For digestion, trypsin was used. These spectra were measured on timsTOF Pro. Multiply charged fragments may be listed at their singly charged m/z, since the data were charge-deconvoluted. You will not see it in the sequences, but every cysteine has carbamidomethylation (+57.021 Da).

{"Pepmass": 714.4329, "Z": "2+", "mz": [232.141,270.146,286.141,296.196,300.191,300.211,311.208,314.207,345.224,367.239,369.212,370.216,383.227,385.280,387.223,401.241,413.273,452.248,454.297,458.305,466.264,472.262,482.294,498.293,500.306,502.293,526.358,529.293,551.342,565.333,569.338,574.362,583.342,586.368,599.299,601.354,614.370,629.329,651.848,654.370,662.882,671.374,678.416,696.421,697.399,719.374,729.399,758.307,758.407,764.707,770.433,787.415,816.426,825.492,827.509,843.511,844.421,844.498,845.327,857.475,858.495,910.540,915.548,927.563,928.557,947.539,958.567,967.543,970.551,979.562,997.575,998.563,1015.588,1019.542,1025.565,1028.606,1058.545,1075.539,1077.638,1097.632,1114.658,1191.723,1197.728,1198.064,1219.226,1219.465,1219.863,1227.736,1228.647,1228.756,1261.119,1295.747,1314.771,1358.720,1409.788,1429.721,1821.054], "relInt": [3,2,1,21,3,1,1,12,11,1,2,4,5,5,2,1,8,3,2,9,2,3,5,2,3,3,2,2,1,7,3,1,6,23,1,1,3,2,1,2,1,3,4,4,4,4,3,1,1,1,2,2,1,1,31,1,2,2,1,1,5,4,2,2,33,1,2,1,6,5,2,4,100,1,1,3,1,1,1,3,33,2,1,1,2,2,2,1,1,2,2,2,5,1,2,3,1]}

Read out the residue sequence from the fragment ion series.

Neutral precursor mass: 1426.851 Da, from m/z 714.4329 at charge 2+.

Reading the y ions from the C-terminus, with water plus a proton (19.018) as the start:
y2 232.141: +213.123 = a gap, perhaps G + R, or N + V
y3 345.224: +113.083 = L/I
y4 458.305: +113.081 = L/I
y5 586.368: +128.063 = Q
y7 827.509: +241.141 = a gap, perhaps L/I + Q
y8 928.557: +101.048 = T
y9 1015.588: +87.031 = S
y10 1114.658: +99.070 = V
y11 1227.736: +113.078 = L/I
y12 1314.771: +87.035 = S
What is left from the last y ion to MH+: 113.09 = L/I

b ladder (N-terminus first), start = proton (1.007):
b(n) 314.207: +313.200 = a gap (residues unknown)
b(n) 413.273: +99.066 = V
b(n) 500.306: +87.033 = S
b(n) 601.354: +101.048 = T
b(n) 970.551: +369.197 = a gap (residues unknown)

Result: LSLVST(241.141 Da)QLL(213.123 Da), incomplete where a mass is shown. Read L as L or I.

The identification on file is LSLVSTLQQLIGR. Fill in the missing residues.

Gap 241.141 -> LQ (241.143)
Gap 213.123 -> GR (213.123)
Peptide mass: 1426.851 Da (calculated).

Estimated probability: 99%
Fragment annotation:
- 232.141: y(2)
- 296.196: b(3)-H2O
- 300.191: internal-SLV
- 314.207: b(3)
- 345.224: y(3)
- 385.280: a(4)
- 387.223: internal-SLVS
- 401.241: internal-LVST
- 413.273: b(4)
- 458.305: y(4)
- 482.294: b(5)-H2O
- 500.306: b(5)
- 569.338: y(5)-NH3
- 583.342: b(6)-H2O
- 586.368: y(5)
- 601.354: b(6)
- 614.370: y(11)++
- 696.421: b(7)-H2O
- 697.399: y(6)-NH3
- 827.509: y(7)
- 910.540: y(8)-H2O
- 928.557: y(8)
- 970.551: b(9)
- 997.575: y(9)-H2O
- 998.563: y(9)-NH3
- 1015.588: y(9)
- 1097.632: y(10)-NH3
- 1114.658: y(10)
- 1227.736: y(11)
- 1314.771: y(12)